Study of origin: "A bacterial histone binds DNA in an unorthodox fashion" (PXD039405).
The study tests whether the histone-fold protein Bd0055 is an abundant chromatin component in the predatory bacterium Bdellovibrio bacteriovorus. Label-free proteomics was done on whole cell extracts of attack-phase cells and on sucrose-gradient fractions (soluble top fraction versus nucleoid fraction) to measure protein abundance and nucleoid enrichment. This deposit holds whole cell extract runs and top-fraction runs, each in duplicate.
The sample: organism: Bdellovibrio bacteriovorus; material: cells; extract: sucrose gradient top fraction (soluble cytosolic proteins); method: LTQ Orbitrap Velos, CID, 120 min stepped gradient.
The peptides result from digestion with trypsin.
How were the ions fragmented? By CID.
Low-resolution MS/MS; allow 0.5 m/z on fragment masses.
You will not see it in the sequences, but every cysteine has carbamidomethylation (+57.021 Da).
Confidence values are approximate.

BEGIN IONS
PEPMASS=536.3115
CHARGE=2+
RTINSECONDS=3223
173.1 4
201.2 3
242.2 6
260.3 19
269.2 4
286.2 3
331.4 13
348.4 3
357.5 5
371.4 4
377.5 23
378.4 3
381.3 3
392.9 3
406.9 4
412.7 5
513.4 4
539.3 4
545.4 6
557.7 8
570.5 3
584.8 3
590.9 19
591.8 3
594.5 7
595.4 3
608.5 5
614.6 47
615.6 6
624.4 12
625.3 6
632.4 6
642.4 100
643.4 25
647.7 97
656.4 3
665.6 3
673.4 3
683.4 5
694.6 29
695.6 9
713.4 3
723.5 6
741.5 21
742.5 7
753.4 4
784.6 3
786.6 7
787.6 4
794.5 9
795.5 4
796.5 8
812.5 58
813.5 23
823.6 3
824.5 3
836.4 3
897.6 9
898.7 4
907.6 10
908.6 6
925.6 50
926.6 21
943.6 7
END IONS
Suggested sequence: ERLQDVALK - 0.99
PTMs: none
Chemical formula: C46H82N14O15
Intensity explained: 54%
Backbone bonds with an ion: 7 of 8
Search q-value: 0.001
Observed mass: 1070.608 Da
Order not shown by the fragments: E1-R2
Peak labels: 242.2 y2-H2O; 260.3 y2; 269.2 b2-NH3; 286.2 b2; 331.4 y3; 381.3 b3-H2O; 545.4 y5; 624.4 b5-H2O; 642.4 b5; 643.4 b5 isotope; 656.4 y6-NH3; 673.4 y6; 713.4 a6; 723.5 b6-H2O; 741.5 b6; 742.5 b6 isotope; 786.6 y7; 787.6 y7 isotope; 794.5 b7-H2O; 812.5 b7; 813.5 b7 isotope; 897.6 a8; 907.6 b8-H2O; 925.6 b8; 926.6 b8 isotope